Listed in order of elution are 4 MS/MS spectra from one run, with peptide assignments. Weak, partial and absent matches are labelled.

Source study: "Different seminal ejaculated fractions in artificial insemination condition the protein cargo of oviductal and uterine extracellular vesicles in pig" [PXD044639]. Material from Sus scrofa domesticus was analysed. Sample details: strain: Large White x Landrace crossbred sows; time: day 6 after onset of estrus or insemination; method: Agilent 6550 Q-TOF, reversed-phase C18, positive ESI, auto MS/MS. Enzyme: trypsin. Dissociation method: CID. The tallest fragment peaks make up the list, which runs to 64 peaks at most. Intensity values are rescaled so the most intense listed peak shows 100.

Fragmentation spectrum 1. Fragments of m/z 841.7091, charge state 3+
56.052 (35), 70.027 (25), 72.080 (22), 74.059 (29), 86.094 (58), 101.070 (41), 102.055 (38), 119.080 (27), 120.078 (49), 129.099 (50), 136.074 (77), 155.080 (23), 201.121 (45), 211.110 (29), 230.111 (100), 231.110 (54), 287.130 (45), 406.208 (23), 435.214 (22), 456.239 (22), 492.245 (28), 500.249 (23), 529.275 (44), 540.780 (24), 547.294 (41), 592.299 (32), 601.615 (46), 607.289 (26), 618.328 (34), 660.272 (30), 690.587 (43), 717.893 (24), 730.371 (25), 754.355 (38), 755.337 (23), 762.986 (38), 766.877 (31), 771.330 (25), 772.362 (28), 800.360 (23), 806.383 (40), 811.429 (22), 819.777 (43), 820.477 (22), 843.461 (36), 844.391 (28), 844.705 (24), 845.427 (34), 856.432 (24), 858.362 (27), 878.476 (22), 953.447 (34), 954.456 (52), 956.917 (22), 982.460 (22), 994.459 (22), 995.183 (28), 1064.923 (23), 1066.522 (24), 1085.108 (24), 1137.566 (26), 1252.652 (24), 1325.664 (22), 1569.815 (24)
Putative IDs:
- DVQLESGC(+57.02)NFDYIEVFDGPYR (tentative)
Matched peaks: 607.289 [y5], 754.355 [y6], 982.460 [y8], 456.239 [b4], 72.080 [Imm-V], 86.094 [Imm-L/I], 101.070 [Imm-Q], 102.055 [Imm-E], 120.078 [Imm-F], 136.074 [Imm-Y]

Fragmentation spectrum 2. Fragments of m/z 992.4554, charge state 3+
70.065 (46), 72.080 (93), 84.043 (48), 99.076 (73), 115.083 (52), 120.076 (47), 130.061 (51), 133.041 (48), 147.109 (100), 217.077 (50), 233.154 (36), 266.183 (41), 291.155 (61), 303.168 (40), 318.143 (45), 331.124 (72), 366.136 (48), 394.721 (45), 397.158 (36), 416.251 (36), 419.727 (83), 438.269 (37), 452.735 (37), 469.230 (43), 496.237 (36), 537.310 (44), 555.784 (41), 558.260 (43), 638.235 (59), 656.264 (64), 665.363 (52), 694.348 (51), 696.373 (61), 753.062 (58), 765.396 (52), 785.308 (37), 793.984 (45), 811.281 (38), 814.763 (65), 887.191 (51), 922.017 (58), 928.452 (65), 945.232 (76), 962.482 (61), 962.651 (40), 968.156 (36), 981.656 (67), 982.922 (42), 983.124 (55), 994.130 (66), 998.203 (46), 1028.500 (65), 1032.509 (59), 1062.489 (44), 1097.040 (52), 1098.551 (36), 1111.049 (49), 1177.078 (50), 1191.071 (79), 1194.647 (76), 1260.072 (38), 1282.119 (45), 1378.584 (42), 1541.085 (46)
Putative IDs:
- DSPPVC(+57.02)PVDASGC(+57.02)FTEEVTDFAGQYVK (tentative)
Matched peaks: 537.310 [y4], 665.363 [y6], 1028.500 [y9], 496.237 [b5], 656.264 [b6], 115.083 [y2-NH3²⁺], 555.784 [y10-NH3²⁺], 70.065 [Imm-P], 72.080 [Imm-V], 84.043 [Imm-E-H2O], 133.041 [Imm-C(cam)]

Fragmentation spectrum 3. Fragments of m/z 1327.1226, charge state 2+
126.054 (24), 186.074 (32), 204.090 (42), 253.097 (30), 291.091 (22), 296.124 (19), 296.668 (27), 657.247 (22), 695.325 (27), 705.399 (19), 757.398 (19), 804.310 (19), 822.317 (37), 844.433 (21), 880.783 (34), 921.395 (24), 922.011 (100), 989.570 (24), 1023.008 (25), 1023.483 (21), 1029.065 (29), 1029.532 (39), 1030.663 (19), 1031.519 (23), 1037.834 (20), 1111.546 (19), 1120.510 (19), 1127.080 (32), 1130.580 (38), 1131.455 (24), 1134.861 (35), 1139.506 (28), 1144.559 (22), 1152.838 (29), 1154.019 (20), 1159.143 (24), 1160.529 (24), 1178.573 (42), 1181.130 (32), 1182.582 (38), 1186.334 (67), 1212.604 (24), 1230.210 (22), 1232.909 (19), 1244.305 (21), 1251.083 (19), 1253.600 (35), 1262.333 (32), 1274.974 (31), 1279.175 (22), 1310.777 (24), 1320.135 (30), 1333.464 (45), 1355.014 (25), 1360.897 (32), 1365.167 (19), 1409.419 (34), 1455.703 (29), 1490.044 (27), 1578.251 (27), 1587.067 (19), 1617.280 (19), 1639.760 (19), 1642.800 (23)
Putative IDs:
- (+42.01)-MEAATEFVVESPDVVYSPEAIEAK (tentative)
Matched peaks: 757.398 [y7], 844.433 [y8], 921.395 [b8], 657.247 [b6-H2O], 804.310 [b7-H2O]

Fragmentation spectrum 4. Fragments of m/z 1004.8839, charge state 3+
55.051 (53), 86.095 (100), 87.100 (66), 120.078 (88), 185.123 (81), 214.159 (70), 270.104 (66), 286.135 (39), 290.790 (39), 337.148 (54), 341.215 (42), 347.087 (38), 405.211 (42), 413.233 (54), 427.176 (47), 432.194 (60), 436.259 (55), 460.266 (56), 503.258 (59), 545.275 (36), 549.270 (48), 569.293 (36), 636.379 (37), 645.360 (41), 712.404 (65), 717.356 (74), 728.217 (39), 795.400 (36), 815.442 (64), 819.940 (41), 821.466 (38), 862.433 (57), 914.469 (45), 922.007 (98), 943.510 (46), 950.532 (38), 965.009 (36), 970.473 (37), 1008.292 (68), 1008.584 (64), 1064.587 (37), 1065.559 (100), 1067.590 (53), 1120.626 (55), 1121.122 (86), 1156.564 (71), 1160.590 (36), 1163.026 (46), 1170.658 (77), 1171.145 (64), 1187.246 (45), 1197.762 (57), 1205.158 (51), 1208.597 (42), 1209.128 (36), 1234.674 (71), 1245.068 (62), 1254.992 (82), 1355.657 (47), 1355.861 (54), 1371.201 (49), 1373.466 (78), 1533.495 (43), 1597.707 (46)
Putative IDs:
- IASC(+57.02)LEVLDLFLSQPHPVLSSFVLAEK (tentative)
Matched peaks: 712.404 [y13²⁺], 819.940 [y15²⁺], 1120.626 [y20²⁺], 1234.674 [y22²⁺], 943.510 [y25³⁺], 432.194 [b4], 545.275 [b5], 86.095 [Imm-L/I], 1121.122 [y20²⁺+i]